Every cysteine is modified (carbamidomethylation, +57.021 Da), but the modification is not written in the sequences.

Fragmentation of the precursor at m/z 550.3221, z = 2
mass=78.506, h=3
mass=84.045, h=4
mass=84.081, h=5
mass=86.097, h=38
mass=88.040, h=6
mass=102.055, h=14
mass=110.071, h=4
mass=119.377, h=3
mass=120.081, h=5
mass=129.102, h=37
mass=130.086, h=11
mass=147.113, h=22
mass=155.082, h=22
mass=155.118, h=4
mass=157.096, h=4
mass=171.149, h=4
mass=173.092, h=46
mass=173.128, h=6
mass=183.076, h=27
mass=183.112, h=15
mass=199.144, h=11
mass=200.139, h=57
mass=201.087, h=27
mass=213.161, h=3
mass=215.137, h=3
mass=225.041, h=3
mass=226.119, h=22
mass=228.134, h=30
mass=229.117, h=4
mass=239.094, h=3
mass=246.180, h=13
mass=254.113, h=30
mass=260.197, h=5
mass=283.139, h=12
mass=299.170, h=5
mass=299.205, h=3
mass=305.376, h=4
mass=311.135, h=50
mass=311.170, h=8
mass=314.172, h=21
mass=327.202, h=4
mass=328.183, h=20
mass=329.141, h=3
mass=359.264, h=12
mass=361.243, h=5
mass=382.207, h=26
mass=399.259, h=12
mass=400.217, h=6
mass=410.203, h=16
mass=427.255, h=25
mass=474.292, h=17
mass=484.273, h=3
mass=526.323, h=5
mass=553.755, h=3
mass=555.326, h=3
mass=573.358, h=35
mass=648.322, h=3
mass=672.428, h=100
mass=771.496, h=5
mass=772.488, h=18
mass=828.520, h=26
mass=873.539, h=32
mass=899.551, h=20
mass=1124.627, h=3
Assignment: EAAGVVVDLVK
Reliability: 0.99
Modified residues: none
Elemental formula: C49H86N12O16
Precursor mass error: +1.1 ppm
Matched intensity: 70%
Cleavages seen: 9 of 10
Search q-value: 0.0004
Order not shown by the fragments: E1-A2
Peak annotations: 672.428: y6+ | 311.135: b4-H2O+ | 173.092: a2+ | 86.097: Imm-L/I | 129.102: y1-H2O+ | 573.358: y5+ | 254.113: b3-H2O+ | 228.134: internal-AGV | 201.087: b2+ | 183.076: b2-H2O+ | 828.520: y8+ | 427.255: internal-VVDL | 147.113: y1+ | 314.172: internal-VVD | 899.551: y9+ | 328.183: internal-VDL | 474.292: y4+ | 410.203: b5-H2O+ | 102.055: a1+ | 246.180: y2+ | 359.264: y3+ | 199.144: internal-VV | 130.086: y1-NH3+ | 88.040: Imm-D | 84.081: Imm-K-NH3 | 771.496: y7+ | 299.170: internal-AAGV | 157.096: internal-GV | 327.202: internal-AGVV | 171.149: internal-VV-CO | 84.045: Imm-E-H2O | 229.117: internal-DL | 329.141: b4+ | 213.161: internal-LV

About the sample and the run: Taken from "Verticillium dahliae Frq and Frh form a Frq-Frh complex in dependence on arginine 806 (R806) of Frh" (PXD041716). Sampled organism(s): Verticillium dahliae JR2. Experimental condition: strain: JR2; material: mycelium; medium: simulated xylem medium; time: 2 days; extract: GFP pull-down eluate. The digesting enzyme was trypsin. MS/MS acquired on Q Exactive HF. Fragment m/z values are singly charged equivalents where a charge could be assigned, and as recorded otherwise.